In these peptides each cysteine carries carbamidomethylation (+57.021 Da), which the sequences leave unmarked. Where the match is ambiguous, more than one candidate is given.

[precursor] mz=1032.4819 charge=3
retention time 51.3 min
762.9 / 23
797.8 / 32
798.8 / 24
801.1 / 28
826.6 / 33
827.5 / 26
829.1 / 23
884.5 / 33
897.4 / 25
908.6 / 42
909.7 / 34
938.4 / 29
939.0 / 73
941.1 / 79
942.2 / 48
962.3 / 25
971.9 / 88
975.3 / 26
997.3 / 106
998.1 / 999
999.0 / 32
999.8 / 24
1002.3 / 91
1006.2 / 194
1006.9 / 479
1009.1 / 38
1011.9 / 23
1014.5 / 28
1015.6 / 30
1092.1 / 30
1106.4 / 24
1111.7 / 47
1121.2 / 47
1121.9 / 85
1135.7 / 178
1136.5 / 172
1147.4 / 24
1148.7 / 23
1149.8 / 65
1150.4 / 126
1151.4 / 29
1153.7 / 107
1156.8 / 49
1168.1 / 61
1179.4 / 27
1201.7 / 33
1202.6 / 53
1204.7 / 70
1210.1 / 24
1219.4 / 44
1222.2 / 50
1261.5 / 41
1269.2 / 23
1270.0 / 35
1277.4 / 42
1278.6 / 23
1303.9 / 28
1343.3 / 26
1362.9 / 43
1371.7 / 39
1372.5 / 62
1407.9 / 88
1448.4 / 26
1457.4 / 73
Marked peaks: no assignments
Peptide call: none found
Measured neutral mass: 3094.424 Da

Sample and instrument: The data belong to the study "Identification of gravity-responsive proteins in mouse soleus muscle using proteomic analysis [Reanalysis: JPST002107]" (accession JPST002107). Taxon: Mus musculus. Experimental condition: strain: C57BL/6J; material: soleus muscle; treatment: hypergravity. Digestion was done with trypsin. The mass spectrometer used for acquisition was LTQ Orbitrap Elite. Low-resolution MS/MS; allow 0.5 m/z on fragment masses.